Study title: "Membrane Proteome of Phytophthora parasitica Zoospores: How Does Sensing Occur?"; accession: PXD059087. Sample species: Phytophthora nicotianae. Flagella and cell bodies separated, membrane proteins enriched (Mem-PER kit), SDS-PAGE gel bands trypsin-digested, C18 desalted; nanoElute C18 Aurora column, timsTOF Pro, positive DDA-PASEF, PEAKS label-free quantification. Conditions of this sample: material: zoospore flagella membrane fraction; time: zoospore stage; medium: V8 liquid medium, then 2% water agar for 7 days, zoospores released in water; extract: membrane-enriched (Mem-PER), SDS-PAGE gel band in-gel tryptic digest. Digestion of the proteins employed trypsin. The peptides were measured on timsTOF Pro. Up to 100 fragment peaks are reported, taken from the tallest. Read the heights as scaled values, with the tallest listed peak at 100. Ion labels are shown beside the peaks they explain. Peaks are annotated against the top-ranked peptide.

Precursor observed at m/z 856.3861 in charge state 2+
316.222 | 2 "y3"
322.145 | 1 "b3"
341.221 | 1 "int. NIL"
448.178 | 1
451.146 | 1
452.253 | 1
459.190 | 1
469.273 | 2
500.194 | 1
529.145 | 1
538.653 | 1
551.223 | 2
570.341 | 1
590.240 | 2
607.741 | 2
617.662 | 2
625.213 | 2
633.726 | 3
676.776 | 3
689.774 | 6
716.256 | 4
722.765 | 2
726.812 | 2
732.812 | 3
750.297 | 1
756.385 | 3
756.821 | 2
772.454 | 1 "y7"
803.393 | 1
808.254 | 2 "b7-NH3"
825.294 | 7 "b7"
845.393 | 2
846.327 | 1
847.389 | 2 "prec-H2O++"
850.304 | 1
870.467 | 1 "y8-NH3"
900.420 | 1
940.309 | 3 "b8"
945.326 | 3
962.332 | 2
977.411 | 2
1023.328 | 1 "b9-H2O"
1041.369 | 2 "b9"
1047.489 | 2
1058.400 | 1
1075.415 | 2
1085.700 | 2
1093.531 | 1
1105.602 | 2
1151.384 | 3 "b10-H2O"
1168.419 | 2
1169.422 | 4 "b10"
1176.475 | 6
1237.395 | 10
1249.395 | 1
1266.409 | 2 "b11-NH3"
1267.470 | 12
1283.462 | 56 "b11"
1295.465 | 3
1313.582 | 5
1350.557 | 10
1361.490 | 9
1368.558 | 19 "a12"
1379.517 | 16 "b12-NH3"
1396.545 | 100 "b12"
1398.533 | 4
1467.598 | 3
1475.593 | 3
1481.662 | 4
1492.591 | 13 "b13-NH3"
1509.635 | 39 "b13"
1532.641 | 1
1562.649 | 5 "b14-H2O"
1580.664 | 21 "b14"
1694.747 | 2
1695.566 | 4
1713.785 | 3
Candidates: {"GYTNDNC[Carbamidomethyl]DTQNILAL": "almost certain, 99%"}
Chemical formula: C70H110N20O28S
Calculated mass: 1710.7519 Da
Error: +3.3 ppm
Matched intensity: 66%
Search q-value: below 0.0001
Neutral mass: 1710.758 Da
Order not shown by the fragments: G1-T3, N4-C7